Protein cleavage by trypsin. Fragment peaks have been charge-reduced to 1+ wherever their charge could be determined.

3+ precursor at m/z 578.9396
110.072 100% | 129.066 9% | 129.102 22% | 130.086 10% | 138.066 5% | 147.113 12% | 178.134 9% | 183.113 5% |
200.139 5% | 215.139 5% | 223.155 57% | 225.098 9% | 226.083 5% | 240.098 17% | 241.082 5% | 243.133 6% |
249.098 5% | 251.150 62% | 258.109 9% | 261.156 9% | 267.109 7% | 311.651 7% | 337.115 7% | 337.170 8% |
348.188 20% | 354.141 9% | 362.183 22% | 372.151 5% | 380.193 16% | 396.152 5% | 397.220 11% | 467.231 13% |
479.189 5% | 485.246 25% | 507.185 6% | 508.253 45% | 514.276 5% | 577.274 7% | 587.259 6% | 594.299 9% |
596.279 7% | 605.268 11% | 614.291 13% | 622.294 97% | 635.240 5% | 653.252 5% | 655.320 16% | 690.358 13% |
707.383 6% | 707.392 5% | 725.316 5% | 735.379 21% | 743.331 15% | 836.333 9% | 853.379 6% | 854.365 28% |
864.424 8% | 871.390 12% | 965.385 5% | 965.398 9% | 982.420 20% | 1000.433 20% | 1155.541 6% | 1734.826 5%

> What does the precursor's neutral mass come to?
The calculation (m/z − 1.00728) × 3 returns 1733.797 Da.

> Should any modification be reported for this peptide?
None.

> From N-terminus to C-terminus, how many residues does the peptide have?
Number of residues: 14.

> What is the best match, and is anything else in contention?
HIEQNIEQEEHSNK - very strong, 99%

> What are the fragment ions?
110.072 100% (imm. H) | 129.066 9% (unknown) | 129.102 22% (y1-H2O) | 130.086 10% (y1-NH3) | 138.066 5% (unknown) | 147.113 12% (y1) | 178.134 9% (unknown) | 183.113 5% (unknown) |
200.139 5% (unknown) | 215.139 5% (IE-CO internal) | 223.155 57% (a2) | 225.098 9% (HS internal) | 226.083 5% (unknown) | 240.098 17% (EQ-H2O internal) | 241.082 5% (unknown) | 243.133 6% (IE internal) |
249.098 5% (EH-H2O internal) | 251.150 62% (b2) | 258.109 9% (EQ internal) | 261.156 9% (y2) | 267.109 7% (EH internal) | 311.651 7% (b5++) | 337.115 7% (unknown) | 337.170 8% (unknown) |
348.188 20% (y3) | 354.141 9% (EHS internal) | 362.183 22% (b3-H2O) | 372.151 5% (EQN internal) | 380.193 16% (b3) | 396.152 5% (EEH internal) | 397.220 11% (unknown) | 467.231 13% (y4-H2O) |
479.189 5% (unknown) | 485.246 25% (y4) | 507.185 6% (unknown) | 508.253 45% (b4) | 514.276 5% (unknown) | 577.274 7% (unknown) | 587.259 6% (unknown) | 594.299 9% (a5) |
596.279 7% (y5-H2O) | 605.268 11% (b5-NH3) | 614.291 13% (y5) | 622.294 97% (b5) | 635.240 5% (unknown) | 653.252 5% (unknown) | 655.320 16% (unknown) | 690.358 13% (unknown) |
707.383 6% (a6) | 707.392 5% (unknown) | 725.316 5% (y6-H2O) | 735.379 21% (b6) | 743.331 15% (y6) | 836.333 9% (unknown) | 853.379 6% (y7-H2O) | 854.365 28% (y7-NH3) |
864.424 8% (b7) | 871.390 12% (y7) | 965.385 5% (unknown) | 965.398 9% (unknown) | 982.420 20% (y8-H2O) | 1000.433 20% (y8) | 1155.541 6% (unknown) | 1734.826 5% (unknown)

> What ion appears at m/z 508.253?
m/z 508.253, ion b4, the first 4 residues (HIEQ), charge 1+.

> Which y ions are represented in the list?
y1, y2, y3, y4, y5, y6, y7 and y8.

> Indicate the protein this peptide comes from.
Syntaxin-1A isoform X1 (LOC118267189, A0A9R0EJ21, Spodoptera frugiperda), residues 98 to 111 (shared; other genes: 2).